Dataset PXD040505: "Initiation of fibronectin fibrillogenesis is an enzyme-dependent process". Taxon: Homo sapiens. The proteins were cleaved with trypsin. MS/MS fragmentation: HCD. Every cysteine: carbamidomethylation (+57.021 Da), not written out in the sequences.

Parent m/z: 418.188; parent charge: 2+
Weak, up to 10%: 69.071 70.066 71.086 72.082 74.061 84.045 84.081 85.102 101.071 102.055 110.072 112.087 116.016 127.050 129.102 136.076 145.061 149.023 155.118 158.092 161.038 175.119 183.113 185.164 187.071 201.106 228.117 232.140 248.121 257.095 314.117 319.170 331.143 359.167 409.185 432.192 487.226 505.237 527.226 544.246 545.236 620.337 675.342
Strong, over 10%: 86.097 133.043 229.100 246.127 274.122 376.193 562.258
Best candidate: CLGEGSGR
Probability: 0.99
PTMs: only the fixed ones
Theoretical neutral mass: 834.3654 Da
Explained intensity: 80%
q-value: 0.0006
Source protein: Fibronectin (FN1, P02751)
Residues: 215-222
Taxon: Homo sapiens
Peptide ends: one end was not made by the enzyme
Assigned peaks: 84.045 -> E-H2O immonium; 86.097 -> L/I immonium; 102.055 -> E immonium; 112.087 -> R-NH3 immonium; 127.050 -> int GS-H2O; 133.043 -> a1; 145.061 -> int GS; 158.092 -> y1-NH3; 175.119 -> y1; 187.071 -> int GE; 232.140 -> y2; 246.127 -> a2; 274.122 -> b2; 319.170 -> y3; 331.143 -> b3; 359.167 -> y4-NH3; 376.193 -> y4; 409.185 -> precursor-H2O^2+; 487.226 -> y5-H2O; 505.237 -> y5; 544.246 -> y6-H2O; 545.236 -> y6-NH3; 562.258 -> y6; 675.342 -> y7